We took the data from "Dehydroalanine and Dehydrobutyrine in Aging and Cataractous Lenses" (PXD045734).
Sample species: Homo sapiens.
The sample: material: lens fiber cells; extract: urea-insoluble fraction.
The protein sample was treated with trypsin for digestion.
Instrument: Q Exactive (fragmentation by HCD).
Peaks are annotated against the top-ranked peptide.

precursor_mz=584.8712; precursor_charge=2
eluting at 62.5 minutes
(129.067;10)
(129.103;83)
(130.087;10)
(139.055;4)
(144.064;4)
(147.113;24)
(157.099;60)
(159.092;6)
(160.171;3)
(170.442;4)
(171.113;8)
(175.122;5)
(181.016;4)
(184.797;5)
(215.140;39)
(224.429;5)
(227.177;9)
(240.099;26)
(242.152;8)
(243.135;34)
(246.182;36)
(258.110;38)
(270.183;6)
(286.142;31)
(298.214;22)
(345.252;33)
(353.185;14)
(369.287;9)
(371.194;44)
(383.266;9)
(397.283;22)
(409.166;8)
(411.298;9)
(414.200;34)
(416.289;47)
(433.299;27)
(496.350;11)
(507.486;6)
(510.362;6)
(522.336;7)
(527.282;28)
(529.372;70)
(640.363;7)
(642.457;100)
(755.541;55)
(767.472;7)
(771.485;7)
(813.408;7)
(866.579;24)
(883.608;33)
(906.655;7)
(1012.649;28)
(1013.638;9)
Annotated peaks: 147.113 -> y1 +K, 416.289 -> y4 +VGL, 529.372 -> y5 +L, 642.457 -> y6 +L, 1012.649 -> y9 +IEQ, 157.099 -> b1 +[+57.0215]-V, 270.183 -> b2 +I, 527.282 -> b4 +EQ, 640.363 -> b5 +L, 130.087 -> y1-NH3, 129.103 -> a1, 171.113 -> GL internal, 215.140 -> IE-CO internal, 227.177 -> LL internal, 240.099 -> EQ-H2O internal, 242.152 -> QL internal, 243.135 -> IE internal, 258.110 -> EQ internal, 353.185 -> IEQ-H2O internal, 371.194 -> IEQ internal, 383.266 -> LLVG internal
Proposed sequence: [+57.0215]-VIEQLLVGLK
Confidence: good
Lower-ranked matches: none close
PTMs: carbamidomethylation on the N-terminus
Calculated mass: 1167.7227 Da
Matched intensity: 60%
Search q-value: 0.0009
Protein match: Tubulin-specific chaperone D (TBCD, Q9BTW9)
Residues: 361-370
Observed mass: 1167.728 Da